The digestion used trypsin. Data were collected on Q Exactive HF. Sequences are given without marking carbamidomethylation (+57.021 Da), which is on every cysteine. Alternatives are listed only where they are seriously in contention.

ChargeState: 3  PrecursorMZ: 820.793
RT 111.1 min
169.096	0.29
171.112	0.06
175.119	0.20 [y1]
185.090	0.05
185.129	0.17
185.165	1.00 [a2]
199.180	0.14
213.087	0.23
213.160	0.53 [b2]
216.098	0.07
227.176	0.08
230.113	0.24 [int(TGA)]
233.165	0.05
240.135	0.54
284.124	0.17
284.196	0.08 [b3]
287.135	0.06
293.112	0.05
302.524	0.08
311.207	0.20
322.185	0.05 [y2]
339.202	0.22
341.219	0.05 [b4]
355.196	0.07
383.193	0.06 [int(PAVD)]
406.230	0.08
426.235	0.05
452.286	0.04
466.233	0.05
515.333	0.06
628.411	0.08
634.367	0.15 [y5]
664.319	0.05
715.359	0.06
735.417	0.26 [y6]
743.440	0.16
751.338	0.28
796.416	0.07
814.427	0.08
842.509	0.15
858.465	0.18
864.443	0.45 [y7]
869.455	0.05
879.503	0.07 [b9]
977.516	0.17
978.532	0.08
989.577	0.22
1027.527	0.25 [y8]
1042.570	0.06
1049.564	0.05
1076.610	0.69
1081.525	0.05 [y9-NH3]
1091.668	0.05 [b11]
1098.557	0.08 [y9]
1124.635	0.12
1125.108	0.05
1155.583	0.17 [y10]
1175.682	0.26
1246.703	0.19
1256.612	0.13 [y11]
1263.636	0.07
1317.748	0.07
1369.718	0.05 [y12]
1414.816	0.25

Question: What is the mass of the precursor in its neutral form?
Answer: 2459.357 Da, the result of (m/z minus 1.00728) times 3.

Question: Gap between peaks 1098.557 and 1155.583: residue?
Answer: Measured gap 57.026 versus residue mass 57.021: a match to glycine (G).

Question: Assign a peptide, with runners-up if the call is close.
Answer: LVAGPAVDRVILTGAYETAQLFR
P(correct): 99%

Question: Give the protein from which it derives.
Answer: L-glutamate gamma-semialdehyde dehydrogenase (MLI01_22490, A0A4Y4BAM9, Microbacterium maritypicum), residues 690 to 712; the same sequence is also encoded elsewhere (other genes: 3).

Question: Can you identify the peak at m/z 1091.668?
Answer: The ion b11 accounts for m/z 1091.668: the first 11 residues (LVAGPAVDRVI), charge 1+.